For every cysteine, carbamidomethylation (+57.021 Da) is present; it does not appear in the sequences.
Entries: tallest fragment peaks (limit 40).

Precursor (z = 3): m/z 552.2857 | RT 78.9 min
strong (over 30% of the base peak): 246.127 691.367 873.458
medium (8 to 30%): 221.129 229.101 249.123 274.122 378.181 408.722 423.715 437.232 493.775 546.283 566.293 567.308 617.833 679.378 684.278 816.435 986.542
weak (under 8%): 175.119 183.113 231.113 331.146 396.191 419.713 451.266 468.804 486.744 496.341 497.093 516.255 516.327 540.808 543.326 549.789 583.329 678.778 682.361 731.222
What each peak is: y1+ (175.119), y3+ (451.266), y4+ (566.293), y5+ (679.378), y6+ (816.435), y6++ (408.722), y7+ (873.458), y7++ (437.232), y8+ (986.542), y8++ (493.775), y9++ (567.308), y10++ (617.833), y11++ (691.367), b2+ (274.122), y11-H2O++ (682.361), a2+ (246.127), p-H2O+++ (546.283), internal FT-CO (221.129), internal FT-H2O (231.113), internal FT (249.123), internal FTF-H2O (378.181), internal FTF (396.191)
Proposed sequence: CIFTFLGHLDYLR
Assignment confidence: 99%
Modifications: only the fixed ones
Chemical formula: C78H115N19O19S
Calculated monoisotopic mass: 1653.8337 Da
Precursor error: +0.9 ppm
Share of listed intensity explained: 80%
Bond coverage: 10 of 12
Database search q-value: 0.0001
From protein: Coatomer protein complex, subunit alpha, putative (TGME49_240650, A0A125YGM1)
Residues: 88-100
Taxon: Toxoplasma gondii
Order not shown by the fragments: C1-I2, Y11-L12

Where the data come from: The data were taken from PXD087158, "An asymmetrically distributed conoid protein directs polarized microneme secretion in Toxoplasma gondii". The sample analysed here came from Toxoplasma gondii ME49. Proteolytic enzyme: trypsin.